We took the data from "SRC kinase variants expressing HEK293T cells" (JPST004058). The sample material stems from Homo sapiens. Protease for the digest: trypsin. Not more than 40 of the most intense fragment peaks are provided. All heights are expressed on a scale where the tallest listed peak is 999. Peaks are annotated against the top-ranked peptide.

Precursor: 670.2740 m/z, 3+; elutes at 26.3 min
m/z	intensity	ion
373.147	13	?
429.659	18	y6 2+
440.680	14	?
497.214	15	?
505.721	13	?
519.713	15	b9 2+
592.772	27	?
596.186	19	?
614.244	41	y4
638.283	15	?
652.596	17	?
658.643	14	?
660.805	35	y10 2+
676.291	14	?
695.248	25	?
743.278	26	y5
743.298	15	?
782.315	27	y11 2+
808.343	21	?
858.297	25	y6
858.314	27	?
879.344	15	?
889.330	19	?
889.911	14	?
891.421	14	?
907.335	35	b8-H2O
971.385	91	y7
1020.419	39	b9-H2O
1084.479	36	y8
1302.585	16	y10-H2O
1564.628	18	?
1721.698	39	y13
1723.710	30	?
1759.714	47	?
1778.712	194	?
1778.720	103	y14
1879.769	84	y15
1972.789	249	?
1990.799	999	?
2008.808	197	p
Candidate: ETGGTY[Phospho]HVILDESHY[Phospho]K
Conf.: very high
Next best: n/a
Molecular formula: C82H123N21O34P2
Calculated monoisotopic mass: 2007.8017 Da
Explained intensity: 31%
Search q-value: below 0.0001
Measured neutral mass: 2007.800 Da